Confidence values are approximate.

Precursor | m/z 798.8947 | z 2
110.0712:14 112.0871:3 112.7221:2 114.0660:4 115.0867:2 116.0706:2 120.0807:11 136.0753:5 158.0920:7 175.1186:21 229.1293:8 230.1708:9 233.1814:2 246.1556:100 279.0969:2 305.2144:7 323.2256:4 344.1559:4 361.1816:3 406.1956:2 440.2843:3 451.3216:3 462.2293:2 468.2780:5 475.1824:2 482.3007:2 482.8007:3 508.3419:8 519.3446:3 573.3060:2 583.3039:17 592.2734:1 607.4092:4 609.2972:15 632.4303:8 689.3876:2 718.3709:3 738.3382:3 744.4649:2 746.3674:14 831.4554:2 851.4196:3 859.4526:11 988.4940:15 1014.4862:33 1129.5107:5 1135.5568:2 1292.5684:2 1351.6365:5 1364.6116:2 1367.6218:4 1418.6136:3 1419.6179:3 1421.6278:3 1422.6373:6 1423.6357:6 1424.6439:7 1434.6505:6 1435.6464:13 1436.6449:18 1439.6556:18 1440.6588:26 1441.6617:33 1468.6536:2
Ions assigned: {"112.0871": "imm R-NH3", "120.0807": "imm F", "136.0753": "imm Y", "158.0920": "y1-NH3", "175.1186": "y1", "229.1293": "y2-NH3", "246.1556": "y2", "279.0969": "int(DY)", "305.2144": "whole tag", "344.1559": "y3-NH3", "361.1816": "y3", "406.1956": "int(YLE)", "440.2843": "a1", "462.2293": "y4", "468.2780": "b1", "583.3039": "b2", "592.2734": "y5-NH3", "609.2972": "y5", "718.3709": "a3", "738.3382": "y6", "746.3674": "b3", "831.4554": "a4", "851.4196": "y7", "859.4526": "b4", "988.4940": "b5", "1014.4862": "y8", "1129.5107": "y9", "1135.5568": "b6", "1351.6365": "b8"}
Top hit: (tmtpro)-YDYLEFTDAR, probability 0.99
Mods: a TMTpro tag on the N-terminus
Monoisotopic mass: 1595.7792 Da
Mass error: -2.7 ppm
Share of listed intensity explained: 58%
Backbone bonds with an ion: 9 of 9
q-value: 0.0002
Protein match: Zinc finger ZZ-type and EF-hand domain-containing protein 1 (ZZEF1, O43149)
Protein's organism: Homo sapiens

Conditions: Sample: Homo sapiens. Experimental condition: material: cells. Protease used: trypsin. The spectra were recorded with HCD fragmentation.